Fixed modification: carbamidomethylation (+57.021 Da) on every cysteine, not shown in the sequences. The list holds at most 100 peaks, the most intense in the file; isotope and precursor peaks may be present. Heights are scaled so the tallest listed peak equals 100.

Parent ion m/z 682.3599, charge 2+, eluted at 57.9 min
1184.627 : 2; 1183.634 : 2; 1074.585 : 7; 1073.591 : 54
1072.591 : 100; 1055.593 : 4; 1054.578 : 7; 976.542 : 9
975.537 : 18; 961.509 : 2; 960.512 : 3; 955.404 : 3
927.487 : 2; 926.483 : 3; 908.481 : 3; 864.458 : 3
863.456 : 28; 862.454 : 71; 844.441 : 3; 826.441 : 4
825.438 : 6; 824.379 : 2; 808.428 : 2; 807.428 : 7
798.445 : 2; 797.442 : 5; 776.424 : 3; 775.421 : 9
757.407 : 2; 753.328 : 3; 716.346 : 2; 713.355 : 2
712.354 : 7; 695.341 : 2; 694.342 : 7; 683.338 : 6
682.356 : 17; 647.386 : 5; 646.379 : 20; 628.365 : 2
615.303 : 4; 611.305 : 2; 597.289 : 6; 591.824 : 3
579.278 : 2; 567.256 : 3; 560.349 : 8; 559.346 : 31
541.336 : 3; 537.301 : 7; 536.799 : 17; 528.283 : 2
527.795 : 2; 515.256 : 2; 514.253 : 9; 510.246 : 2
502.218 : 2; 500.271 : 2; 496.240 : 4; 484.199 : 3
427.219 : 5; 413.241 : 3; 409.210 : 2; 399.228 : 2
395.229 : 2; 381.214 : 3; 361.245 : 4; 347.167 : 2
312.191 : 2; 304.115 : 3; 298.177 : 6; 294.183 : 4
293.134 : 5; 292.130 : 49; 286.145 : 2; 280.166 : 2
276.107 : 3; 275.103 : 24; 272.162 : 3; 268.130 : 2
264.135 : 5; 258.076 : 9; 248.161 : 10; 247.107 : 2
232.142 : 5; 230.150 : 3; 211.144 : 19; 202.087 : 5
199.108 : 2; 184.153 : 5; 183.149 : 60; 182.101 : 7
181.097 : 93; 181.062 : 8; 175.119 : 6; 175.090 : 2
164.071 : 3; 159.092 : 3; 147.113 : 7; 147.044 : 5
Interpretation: YQPISESPTITK
Conf.: confident
Elemental formula: C61H98N14O21 | Error: +1.6 ppm | Share of listed intensity explained: 82% | Bonds covered: 9 of 11 | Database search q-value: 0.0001 | Source protein: Multifunctional fusion protein (101741966, A0A8R1WLM8) | Organism: Bombyx mori | Observed mass: 1362.705 Da | Residues whose order the peaks leave open: Y1-Q2, P8-T9
Explained peaks: y(1) = 147.11; y(2) = 248.16; y(3) = 361.25; y(5) = 559.35; y(6) = 646.38; y(7) = 775.42; y(8) = 862.45; y(9) = 975.54; y(10) = 1072.59; y(10)(2+) = 536.80; b(2) = 292.13; y(2)-H2O = 230.15; y(5)-H2O = 541.34; y(6)-H2O = 628.37; y(7)-H2O = 757.41; y(8)-H2O = 844.44; y(10)-H2O = 1054.58; y(10)-H2O(2+) = 527.80; y(10)-NH3(2+) = 528.28; y(11)-NH3 = 1183.63; y(11)-H2O(2+) = 591.82; b(2)-NH3 = 275.10; a(2) = 264.14; parent(2+) = 682.36; int(PT-H2O) = 181.10; int(PI-CO) = 183.15; int(PT) = 199.11; int(PI) = 211.14; int(PIS-H2O) = 280.17; int(PTI-H2O) = 294.18; int(PIS) = 298.18; int(SES) = 304.12; int(PTI) = 312.19; int(SPTI) = 399.23; int(PTIT) = 413.24; int(PISE) = 427.22; int(PISES) = 514.25; int(PISESP) = 611.31; int(PT-H2O) isotope = 182.10; int(PI-CO) isotope = 184.15; b(2)-NH3 isotope = 276.11; b(2) isotope = 293.13; int(PISES) isotope = 515.26; y(10)(2+) isotope = 537.30; y(5) isotope = 560.35; y(6) isotope = 647.39; y(7) isotope = 776.42; y(8) isotope = 863.46; y(8) 2nd isotope = 864.46; y(9) isotope = 976.54; y(10) isotope = 1073.59; y(10) 2nd isotope = 1074.59; y(11)-NH3 isotope = 1184.63

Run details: Taxonomy: Bombyx mori. The sample: material: whole animal; time: egg, freshly laid (white); stage: egg. Enzyme used for proteolysis: trypsin. Mass spectrometer Orbitrap Exploris 480, fragmentation HCD.